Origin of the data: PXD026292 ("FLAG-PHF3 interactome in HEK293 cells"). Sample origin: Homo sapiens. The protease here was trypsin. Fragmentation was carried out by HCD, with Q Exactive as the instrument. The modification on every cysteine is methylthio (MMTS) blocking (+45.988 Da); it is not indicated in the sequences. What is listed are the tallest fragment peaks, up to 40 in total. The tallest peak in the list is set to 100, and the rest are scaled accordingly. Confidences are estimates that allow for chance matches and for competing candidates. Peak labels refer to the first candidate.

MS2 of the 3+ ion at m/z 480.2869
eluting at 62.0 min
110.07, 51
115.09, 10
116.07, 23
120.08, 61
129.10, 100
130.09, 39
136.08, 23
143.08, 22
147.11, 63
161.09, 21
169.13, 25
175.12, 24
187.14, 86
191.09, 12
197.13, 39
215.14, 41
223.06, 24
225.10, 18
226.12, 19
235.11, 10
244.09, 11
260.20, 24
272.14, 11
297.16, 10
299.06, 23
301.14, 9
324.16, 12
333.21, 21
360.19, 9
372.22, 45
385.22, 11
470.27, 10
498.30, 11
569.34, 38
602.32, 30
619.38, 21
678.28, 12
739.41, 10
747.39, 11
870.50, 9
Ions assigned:
147.11 → y1
333.21 → y3
470.27 → y4
272.14 → b2
385.22 → b3
498.30 → b4
569.34 → b5
870.50 → b8
129.10 → y1-H2O
130.09 → y1-NH3
739.41 → b7-H2O
324.16 → internal VHS
110.07 → Imm-H
Sequence: DRLLASTLVHSVK - good, 90%
PTMs: none
Chemical formula: C63H111N19O19
Calculated monoisotopic mass: 1437.8304 Da
Error: +5.9 ppm
Explained intensity: 37%
Bond coverage: 8 of 12
Protein match: Bcl-2-associated transcription factor 1 (BCLAF1, Q9NYF8)
Protein positions: 568-580
Precursor neutral mass: 1437.839 Da
Order not fixed by the main ion series: D1-R2, S6-L8, S11-V12